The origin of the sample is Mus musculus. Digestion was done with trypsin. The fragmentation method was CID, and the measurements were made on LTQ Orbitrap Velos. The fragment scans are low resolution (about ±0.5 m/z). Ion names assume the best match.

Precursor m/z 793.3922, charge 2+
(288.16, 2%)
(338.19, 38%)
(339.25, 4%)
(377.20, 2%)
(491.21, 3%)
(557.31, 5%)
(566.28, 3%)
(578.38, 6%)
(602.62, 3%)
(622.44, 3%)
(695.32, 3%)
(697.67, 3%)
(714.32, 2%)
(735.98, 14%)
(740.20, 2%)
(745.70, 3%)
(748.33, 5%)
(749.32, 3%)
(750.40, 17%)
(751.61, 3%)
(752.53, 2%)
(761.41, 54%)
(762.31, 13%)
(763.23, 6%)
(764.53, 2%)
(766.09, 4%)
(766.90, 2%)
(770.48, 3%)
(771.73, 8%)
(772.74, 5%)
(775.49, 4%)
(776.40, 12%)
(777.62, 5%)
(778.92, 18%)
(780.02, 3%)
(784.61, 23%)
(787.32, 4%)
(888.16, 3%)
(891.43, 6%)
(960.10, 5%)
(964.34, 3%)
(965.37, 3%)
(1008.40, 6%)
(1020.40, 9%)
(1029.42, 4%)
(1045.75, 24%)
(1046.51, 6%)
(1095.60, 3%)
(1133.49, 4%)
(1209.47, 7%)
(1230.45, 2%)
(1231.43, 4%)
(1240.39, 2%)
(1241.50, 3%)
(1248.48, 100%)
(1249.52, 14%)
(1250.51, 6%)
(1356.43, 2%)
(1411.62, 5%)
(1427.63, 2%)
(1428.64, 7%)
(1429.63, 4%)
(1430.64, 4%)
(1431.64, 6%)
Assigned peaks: y2 (338.19), y4 (566.28), y5 (695.32), y8 (1008.40), y10 (1209.47), b1 (377.20), b2 (491.21), b3 (578.38), b6 (891.43), b7 (1020.40), b8 (1133.49), b9 (1248.48), b10 (1411.62), b9-H2O (1230.45), b9-NH3 (1231.43), p-H2O++ (784.61), b9 iso1 (1249.52)
Candidate: (+229.16)-FNSPSEELDYR (0.99)
Mods: a TMT 6/10/11-plex tag on the N-terminus
Mass error: +4.8 ppm
Cleavages seen: 8 of 10
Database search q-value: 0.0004
Protein match: Transforming acidic coiled-coil-containing protein 2 (Tacc2, Q9JJG0)
Order taken from the database: P4-E6